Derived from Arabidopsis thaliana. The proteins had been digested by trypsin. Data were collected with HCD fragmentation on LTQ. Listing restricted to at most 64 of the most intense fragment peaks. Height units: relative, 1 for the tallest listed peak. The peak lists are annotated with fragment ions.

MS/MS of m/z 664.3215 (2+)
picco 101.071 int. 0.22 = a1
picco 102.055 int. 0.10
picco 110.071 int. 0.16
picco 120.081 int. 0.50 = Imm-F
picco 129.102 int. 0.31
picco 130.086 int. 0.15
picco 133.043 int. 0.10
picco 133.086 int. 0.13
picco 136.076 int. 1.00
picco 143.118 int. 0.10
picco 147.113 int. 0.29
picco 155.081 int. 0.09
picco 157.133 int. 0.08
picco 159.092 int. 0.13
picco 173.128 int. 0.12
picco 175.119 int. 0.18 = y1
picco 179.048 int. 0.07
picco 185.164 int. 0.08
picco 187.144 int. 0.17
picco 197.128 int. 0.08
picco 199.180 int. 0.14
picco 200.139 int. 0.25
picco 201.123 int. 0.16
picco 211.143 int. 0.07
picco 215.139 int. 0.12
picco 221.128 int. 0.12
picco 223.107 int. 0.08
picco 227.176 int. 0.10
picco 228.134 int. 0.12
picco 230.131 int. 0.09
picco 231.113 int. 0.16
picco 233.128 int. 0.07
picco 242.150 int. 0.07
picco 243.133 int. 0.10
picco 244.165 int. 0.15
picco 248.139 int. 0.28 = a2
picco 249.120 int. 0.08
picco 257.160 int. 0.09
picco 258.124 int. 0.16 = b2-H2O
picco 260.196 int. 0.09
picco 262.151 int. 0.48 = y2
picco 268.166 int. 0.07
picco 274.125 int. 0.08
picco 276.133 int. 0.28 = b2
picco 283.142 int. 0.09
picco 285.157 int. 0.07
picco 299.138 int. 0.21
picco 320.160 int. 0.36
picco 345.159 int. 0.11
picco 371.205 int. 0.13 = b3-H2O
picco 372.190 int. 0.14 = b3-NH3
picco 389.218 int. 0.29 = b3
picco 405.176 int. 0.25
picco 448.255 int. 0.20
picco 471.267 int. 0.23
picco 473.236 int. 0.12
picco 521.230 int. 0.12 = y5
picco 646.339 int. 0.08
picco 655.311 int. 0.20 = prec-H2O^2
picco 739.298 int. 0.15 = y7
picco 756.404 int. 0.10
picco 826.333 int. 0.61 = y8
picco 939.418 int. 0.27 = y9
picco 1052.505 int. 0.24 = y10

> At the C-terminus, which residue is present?
Arginine, written R.

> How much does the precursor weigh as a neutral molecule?
It is 1326.628 Da, since (m/z − 1.00728) × 2 gives that value.

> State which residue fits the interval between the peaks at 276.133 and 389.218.
With a residue mass of 113.084, leucine or isoleucine (L/I) matches the gap of 113.085.

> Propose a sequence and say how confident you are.
QFLISSMSGDSR
Estimated probability: 0.99